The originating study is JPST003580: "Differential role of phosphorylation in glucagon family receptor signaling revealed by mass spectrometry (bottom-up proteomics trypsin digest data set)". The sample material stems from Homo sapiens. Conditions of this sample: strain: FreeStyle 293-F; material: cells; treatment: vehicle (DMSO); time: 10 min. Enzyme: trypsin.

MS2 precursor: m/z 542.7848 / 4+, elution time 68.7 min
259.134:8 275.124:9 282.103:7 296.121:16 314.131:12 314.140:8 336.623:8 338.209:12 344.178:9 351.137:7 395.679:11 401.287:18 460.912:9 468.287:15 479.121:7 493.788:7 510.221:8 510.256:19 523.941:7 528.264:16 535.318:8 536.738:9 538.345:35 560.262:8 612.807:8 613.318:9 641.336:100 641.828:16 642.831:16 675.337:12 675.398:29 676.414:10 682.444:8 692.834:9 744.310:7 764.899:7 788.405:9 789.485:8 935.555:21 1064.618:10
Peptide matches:
  LPSETIFVGC[Carbamidomethyl]EFLHHLLR (firm, 99%)
PTMs: carbamidomethylation on C10; Elemental formula: C100H154N26O26S; Backbone bonds with an ion: 9 of 17; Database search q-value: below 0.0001; Protein: Gem-associated protein 4 (GEMIN4, P57678); Position in protein: 308-325; Protein's organism: Homo sapiens; Order not shown by the fragments: L1-T5, I6-F7, F12-L13, L16-R18
Fragment ions:
y3 401.29
y4 538.35
y5 675.40
y5 2+ 338.21
y7 935.56
y7 2+ 468.29
y8 1064.62
y9 2+ 612.81
y10 2+ 641.34
y11 3+ 460.91
b5 528.26
b7 788.41
b5-H2O 510.26
internal HH 275.12
internal PSETIF 675.34